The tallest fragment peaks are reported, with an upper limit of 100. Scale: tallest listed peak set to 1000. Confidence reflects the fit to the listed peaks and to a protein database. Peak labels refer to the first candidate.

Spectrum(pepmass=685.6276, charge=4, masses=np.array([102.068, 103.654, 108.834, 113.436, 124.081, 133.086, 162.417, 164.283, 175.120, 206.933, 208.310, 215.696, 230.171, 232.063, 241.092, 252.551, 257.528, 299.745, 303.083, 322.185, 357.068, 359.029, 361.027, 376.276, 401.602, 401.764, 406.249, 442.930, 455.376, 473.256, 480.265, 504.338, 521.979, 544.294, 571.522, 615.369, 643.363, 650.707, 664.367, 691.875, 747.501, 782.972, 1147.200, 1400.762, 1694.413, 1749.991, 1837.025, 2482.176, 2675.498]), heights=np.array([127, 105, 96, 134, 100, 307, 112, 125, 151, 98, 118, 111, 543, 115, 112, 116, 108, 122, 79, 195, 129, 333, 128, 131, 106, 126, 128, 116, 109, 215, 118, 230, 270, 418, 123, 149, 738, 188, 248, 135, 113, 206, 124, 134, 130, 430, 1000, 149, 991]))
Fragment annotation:
y1 175.120
y11+++ 521.979
y13 1749.991
y14 1837.025
y15+++ 650.707
b2 473.256
b3 544.294
b4 643.363
a4 615.369
intact tag 230.171
Likeliest peptide: [TMT6plex]-DQAVM[Oxidation]ISGESGAGK[TMT6plex]TEATK[TMT6plex]R [90%]
Mods: a TMT 6/10/11-plex tag on the N-terminus, oxidation on M5, a TMT 6/10/11-plex tag on K14 and a TMT 6/10/11-plex tag on K19 | Formula: C106[13C]12H202N29[15N]3O39S | Calculated mass: 2738.4841 Da | Mass error: -1.0 ppm | Protein: Unconventional myosin-Ic (MYO1C, O00159) | Position in protein: 133-152 | Protein's organism: Homo sapiens | Precursor neutral mass: 2738.481 Da | Residues the ladder does not order: D1-Q2, G8-E9, S10-K19

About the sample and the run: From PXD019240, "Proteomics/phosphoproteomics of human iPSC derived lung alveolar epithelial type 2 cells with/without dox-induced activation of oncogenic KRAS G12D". Species sampled: Homo sapiens. The sample: strain: iPSC line with NKX2-1 GFP and SFTPC tdTomato reporters; material: iPSC-derived alveolar epithelial type 2 cells; genotype: doxycycline-inducible KRAS G12D in AAVS1; extract: whole proteome; tmt mix: doxycycline vs vehicle. Proteolysis: trypsin. What were the spectra measured on? Q Exactive HF-X. The peak lists were processed by MaxQuant, which moves fragments of known charge to their 1+ m/z.